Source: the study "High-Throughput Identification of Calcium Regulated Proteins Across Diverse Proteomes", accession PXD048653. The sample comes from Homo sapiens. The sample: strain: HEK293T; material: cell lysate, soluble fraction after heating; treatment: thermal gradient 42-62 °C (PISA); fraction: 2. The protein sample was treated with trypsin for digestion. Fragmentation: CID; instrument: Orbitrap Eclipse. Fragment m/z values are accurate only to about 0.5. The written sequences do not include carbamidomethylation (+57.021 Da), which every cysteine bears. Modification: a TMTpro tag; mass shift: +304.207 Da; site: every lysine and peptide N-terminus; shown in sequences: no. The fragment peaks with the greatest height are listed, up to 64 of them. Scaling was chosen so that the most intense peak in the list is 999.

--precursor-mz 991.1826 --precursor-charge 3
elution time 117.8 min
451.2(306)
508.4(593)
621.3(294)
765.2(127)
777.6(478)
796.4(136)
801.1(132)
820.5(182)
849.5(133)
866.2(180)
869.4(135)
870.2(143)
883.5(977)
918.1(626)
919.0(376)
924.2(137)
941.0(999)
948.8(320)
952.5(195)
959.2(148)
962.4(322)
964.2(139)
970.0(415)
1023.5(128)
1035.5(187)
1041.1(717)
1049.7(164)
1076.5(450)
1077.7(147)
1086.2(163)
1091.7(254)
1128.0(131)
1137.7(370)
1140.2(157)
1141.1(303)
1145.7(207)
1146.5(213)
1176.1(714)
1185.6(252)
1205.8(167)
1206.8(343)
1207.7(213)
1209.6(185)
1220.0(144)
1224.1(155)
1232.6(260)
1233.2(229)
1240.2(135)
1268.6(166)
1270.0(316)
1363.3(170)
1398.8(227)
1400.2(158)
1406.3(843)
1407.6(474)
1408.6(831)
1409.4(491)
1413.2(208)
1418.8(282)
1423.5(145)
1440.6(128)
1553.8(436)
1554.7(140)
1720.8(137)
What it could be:
1) QEQNFADRFLPDDEAAQALGK (confidence 99%)
Modified residues: only the fixed ones | Chemical formula: C118[13C]14H205N31[15N]4O42 | Calculated mass: 2970.5332 Da | Mass error: -2.4 ppm | Share of listed intensity explained: 50% | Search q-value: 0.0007 | Source protein: Cullin-7 (CUL7, Q14999) | Taxon: Homo sapiens | Observed mass: 2970.526 Da | Order not fixed by the main ion series: Q3-D7, R8-F9, P11-D12, Q17-A18
Ions assigned: y1 451.2; y2 508.4; y3 621.3; b10²⁺ 777.6; y5 820.5; b12²⁺ 883.5; y14²⁺ 918.1; b13²⁺ 941.0; y7 962.4; b15²⁺ 1041.1; b16²⁺ 1076.5; y8 1091.7; b7 1137.7; b18²⁺ 1176.1; y19²⁺ 1205.8; y9 1206.8; y9 isotope 1207.7; b19²⁺ 1232.6; y20²⁺ 1270.0; y11 1418.8; b9 1440.6; b10 1553.8; b10 isotope 1554.7